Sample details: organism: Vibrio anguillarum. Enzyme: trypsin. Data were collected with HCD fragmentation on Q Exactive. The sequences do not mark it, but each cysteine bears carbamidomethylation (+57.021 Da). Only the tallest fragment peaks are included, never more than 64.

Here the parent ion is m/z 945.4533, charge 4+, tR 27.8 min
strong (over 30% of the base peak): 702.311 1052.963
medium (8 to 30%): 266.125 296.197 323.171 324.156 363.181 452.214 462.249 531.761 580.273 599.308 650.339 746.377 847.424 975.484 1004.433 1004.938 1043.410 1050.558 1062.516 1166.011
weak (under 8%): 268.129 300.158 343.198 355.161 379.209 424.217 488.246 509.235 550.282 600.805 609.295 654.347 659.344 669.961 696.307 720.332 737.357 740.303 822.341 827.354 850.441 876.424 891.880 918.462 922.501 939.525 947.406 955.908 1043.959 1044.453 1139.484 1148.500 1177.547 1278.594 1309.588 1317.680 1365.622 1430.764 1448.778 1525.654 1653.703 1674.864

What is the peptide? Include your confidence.
VTIQTELHQPSTLPEPPQEGACSTDSGATFHVGMR [secure, 99%]

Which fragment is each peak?
266.125,int HQ
296.197,b3-H2O
300.158,y5^2
323.171,int PPQ
324.156,int PEP
343.198,int TIQ
355.161,int PQE
363.181,y3
379.209,int LHQ
424.217,y7^2
452.214,int EPPQ
462.249,y4
488.246,y9^2
509.235,int PPQEG
531.761,y10^2
580.273,y11-H2O^2
599.308,y5
654.347,b6-H2O
659.344,b12-H2O^2
669.961,y19^3
702.311,y20^3
746.377,y6
827.354,y16^2
847.424,y7
891.880,y17^2
918.462,y8
922.501,b8
955.908,y18^2
975.484,y9
1004.433,y19^2
1004.938,y19^2 isotope
1043.959,y20-H2O^2
1044.453,y20-NH3^2
1050.558,b9
1052.963,y20^2
1062.516,y10
1166.011,y22^2
1177.547,y11
1278.594,y12
1317.680,b12-H2O
1365.622,y13
1430.764,b13-H2O
1448.778,b13
1525.654,y14
1653.703,y16
1674.864,b15

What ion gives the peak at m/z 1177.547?
m/z 1177.547 is assigned as y11, that is, the last 11 residues (DSGATFHVGMR), charge 1+.

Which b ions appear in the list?
b8, b9, b13 and b15.

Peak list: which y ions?
y3, y4, y5, y6, y7, y8, y9, y10, y11, y12, y13, y14, y16, y17, y18, y19, y20 and y22.

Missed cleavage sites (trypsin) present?
There are none.